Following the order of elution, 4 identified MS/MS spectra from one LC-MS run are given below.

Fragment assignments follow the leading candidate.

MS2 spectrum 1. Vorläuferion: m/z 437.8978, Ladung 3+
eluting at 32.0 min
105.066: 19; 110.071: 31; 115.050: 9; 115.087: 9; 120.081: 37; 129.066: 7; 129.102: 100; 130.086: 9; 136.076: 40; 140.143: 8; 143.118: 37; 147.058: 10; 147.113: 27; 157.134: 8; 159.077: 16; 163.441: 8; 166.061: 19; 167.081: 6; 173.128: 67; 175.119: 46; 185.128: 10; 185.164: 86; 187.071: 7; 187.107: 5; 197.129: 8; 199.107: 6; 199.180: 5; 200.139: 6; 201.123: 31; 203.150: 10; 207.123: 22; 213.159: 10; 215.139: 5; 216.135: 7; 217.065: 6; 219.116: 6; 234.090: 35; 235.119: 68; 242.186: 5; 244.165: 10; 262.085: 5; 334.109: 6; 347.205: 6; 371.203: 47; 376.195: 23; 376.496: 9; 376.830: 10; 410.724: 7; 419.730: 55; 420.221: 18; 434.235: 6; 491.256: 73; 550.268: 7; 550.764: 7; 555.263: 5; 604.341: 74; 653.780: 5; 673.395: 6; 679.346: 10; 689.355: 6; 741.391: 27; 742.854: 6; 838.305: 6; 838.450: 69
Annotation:
ion	m/z
y(1) +R	175.12
y(4) +AST	434.24
y(5) +G	491.26
y(6) +L	604.34
y(7)^2 +H	371.20
y(8) +P	838.45
y(8)^2	419.73
y(10)^2 +SC[+71.0371]	550.27
b(2) +VI	213.16
y(8)-H2O^2	410.72
a(2)	185.16
imm. H	110.07
Proposed peptides: {"VISC[+71.0371]PHLGASTR": "90%"}

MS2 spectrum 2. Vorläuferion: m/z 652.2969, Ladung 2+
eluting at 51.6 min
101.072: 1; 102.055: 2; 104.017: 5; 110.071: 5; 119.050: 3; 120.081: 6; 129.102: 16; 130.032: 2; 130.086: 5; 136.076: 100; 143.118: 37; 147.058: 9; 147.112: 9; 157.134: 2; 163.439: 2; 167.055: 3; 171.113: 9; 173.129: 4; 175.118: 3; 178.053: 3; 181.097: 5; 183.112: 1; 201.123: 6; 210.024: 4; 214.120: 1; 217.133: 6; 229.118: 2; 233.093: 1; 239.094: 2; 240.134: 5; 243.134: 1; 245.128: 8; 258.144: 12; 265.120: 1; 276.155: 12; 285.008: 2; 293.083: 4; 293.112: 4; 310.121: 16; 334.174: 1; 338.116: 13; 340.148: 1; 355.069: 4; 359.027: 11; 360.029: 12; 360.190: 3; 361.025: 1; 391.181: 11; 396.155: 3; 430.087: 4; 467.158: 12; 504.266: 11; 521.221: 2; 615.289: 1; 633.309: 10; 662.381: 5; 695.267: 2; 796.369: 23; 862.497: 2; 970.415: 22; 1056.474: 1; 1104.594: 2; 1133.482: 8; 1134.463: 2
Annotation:
ion	m/z
y(1) +K	147.11
y(2) +E	276.16
y(3) +D	391.18
y(4) +L	504.27
y(5) +E	633.31
y(6) +Y	796.37
y(7) +C[+71.0371]	970.42
y(8) +Y	1133.48
b(2) +GL	171.11
b(3) +Y	334.17
y(1)-H2O	129.10
y(1)-NH3	130.09
y(2)-H2O	258.14
a(2)	143.12
int(LD-CO)	201.12
int(LD)	229.12
int(EL)	243.13
int(YE)	293.11
int(YC[+71.0371]-CO)	310.12
int(YC[+71.0371])	338.12
int(C[+71.0371]YE)	467.16
int(YELD)	521.22
imm. E	102.06
imm. Y	136.08
Proposed peptides: {"GLYC[+71.0371]YELDEK": "90%"}

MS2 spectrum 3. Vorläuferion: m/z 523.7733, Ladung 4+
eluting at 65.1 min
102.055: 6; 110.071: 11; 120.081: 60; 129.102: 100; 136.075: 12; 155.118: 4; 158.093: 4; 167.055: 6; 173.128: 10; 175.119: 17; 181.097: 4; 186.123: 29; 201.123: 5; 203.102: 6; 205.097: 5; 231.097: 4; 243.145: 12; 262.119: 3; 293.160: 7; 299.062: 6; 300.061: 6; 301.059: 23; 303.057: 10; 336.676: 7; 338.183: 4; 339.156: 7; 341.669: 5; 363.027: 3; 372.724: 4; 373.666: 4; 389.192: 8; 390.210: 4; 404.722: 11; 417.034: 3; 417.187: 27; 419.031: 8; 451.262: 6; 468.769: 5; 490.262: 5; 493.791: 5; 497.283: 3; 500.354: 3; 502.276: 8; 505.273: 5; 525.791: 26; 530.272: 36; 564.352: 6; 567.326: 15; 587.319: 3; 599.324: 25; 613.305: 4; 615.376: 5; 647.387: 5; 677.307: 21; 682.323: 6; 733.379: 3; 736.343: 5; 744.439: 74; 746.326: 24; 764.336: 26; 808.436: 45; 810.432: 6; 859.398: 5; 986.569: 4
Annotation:
ion	m/z
y(1) +R	175.12
y(2) +Y	338.18
y(3) +I	451.26
y(4) +I	564.35
y(6) +PM[Oxidation]	808.44
y(6)^2	404.72
y(7)^2 +K	468.77
y(8)^2 +G	497.28
y(9)^2 +G	525.79
y(10)^2 +F	599.32
y(1)-NH3	158.09
y(5)-CH4SO	647.39
y(6)-CH4SO	744.44
y(6)-CH4SO^2	372.72
y(9)-CH4SO^2	493.79
y(10)-CH4SO^2	567.33
b(4)-H2O	417.19
b(5)-H2O	530.27
b(6)-H2O	677.31
b(6)-H2O^2	339.16
b(7)-H2O	764.34
a(1)	102.06
int(SL-CO)	173.13
int(GK)	186.12
int(SL)	201.12
int(FG)	205.10
int(GGK)	243.15
int(FGG)	262.12
int(FGGK)	390.21
imm. H	110.07
imm. F	120.08
imm. Y	136.08
Proposed peptides: {"EPAHLM[Oxidation]SLFGGKPM[Oxidation]IIYR": "99%"}
Formula: C95H150N24O25S2
Theoretical neutral mass: 2091.0645 Da
Stretches of unproven order: E1-L8, P13-M14

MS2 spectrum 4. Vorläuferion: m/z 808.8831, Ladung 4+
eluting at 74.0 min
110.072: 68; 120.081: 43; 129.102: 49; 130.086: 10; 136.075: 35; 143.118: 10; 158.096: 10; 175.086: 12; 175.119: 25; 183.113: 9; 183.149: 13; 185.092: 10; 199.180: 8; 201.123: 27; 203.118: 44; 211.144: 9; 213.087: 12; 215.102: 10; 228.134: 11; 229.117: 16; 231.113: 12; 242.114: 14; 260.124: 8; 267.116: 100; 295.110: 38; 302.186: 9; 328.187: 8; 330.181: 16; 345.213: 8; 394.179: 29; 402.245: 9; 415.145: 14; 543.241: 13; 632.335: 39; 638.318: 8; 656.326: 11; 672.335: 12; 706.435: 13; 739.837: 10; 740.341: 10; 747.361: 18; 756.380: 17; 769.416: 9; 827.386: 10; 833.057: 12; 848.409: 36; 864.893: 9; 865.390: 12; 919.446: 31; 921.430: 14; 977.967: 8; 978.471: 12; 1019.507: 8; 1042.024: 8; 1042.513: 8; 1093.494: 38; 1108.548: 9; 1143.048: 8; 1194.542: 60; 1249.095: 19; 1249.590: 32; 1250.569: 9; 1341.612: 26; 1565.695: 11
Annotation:
ion	m/z
y(1) +R	175.12
y(3) +NI	402.25
y(5) +TE	632.34
y(6) +D	747.36
y(7) +T	848.41
y(8) +A	919.45
y(9) +C[+71.0371]	1093.49
y(10) +T	1194.54
y(11) +F	1341.61
y(12)^2 +H	739.84
y(13) +S	1565.70
y(14)^2 +Y	864.89
y(15)^2 +I	921.43
y(16)^2 +I	977.97
y(17)^2 +K	1042.02
y(19)^2 +SD	1143.05
y(21)^2 +PD	1249.10
y(21)^3	833.06
b(2) +M[+15.9949]F	295.11
b(3) +V	394.18
b(2)-CH4SO	231.11
b(3)-CH4SO	330.18
b(6)-CH4SO	672.34
a(2)	267.12
int(PD-CO)	185.09
int(DL-CO)	201.12
int(PD)	213.09
int(VD)	215.10
int(LN)	228.13
int(DL)	229.12
int(VDL)	328.19
int(PDSD)	415.15
int(PDSDK)	543.24
int(PDSDKI)	656.33
imm. H	110.07
imm. F	120.08
imm. Y	136.08
y(12)^2 iso1	740.34
y(14)^2 iso1	865.39
y(16)^2 iso1	978.47
y(21)^2 iso1	1249.59
Proposed peptides: {"M[+15.9949]FVDLNPDSDKIIYSHFTC[+71.0371]ATDTENIR": "90%"}

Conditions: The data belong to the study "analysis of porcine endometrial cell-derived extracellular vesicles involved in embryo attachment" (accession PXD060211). The sample comes from Sus scrofa domesticus. Experimental condition: strain: primary endometrial cells; material: extracellular vesicles from cell culture medium; medium: DMEM without fetal bovine serum. The protease here was trypsin. Spectra were acquired on Q Exactive.